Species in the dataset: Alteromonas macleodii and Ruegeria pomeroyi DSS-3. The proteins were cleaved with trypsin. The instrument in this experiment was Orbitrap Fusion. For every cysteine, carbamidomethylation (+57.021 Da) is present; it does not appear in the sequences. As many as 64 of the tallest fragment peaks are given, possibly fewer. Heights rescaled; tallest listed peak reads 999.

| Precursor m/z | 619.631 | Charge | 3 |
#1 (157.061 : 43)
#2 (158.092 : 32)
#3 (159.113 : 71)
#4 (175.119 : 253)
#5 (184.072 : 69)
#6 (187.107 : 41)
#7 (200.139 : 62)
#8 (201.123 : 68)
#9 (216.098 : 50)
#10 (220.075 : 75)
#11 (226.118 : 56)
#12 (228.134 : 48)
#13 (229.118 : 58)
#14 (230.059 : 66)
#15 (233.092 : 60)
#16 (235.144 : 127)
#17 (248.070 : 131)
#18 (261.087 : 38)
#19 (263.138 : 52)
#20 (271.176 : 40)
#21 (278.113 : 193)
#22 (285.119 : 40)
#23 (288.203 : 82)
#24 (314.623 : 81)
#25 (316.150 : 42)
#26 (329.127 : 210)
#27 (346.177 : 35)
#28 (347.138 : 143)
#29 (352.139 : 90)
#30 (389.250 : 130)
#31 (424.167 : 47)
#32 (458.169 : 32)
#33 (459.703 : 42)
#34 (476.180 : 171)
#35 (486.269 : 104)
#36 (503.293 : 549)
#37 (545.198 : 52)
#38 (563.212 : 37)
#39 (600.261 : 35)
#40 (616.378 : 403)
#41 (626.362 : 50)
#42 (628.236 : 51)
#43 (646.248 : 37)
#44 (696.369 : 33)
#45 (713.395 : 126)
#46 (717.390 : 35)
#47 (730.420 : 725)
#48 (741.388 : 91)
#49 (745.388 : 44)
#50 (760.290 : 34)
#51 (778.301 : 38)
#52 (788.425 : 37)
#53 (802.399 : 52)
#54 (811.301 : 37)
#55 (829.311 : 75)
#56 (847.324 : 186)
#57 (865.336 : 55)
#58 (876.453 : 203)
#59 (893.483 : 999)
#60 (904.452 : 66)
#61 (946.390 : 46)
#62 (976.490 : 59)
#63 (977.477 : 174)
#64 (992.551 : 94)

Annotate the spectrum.
y7	893.48
y6	730.42
y4	503.29
y5	616.38
y1	175.12
b3-H2O	329.13
y7-NH3	876.45
int YN	278.11
b9-H2O	847.32
b4	476.18
b3	347.14
b2	248.07
y3	389.25
int VY-CO	235.14
y6-NH3	713.40
y4-NH3	486.27
y8	992.55
y2	288.20
a2	220.08
int SV-CO	159.11
int VE-CO	201.12
b2-H2O	230.06
int NI-CO	200.14
int VE	229.12
b9	865.34
b5-H2O	545.20
int VY	263.14
int NT	216.10
int NI	228.13
b10-H2O	946.39
int SVE	316.15
int SV	187.11
y2-NH3	271.18
b8	778.30
b6-H2O	646.25
b5	563.21
b8-H2O	760.29
y1-NH3	158.09
b4-H2O	458.17

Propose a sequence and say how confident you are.
1) CSVESTGGSVYNINTIR: secure, 99%

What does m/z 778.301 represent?
Peak m/z 778.301 -> b8: the first 8 residues (CSVESTGG), charge 1+.

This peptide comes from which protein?
TRAP transporter solute receptor, TAXI family (SPO2187, Q5LRE3, Ruegeria pomeroyi), residues 72 to 88.

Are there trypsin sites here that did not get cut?
It has none.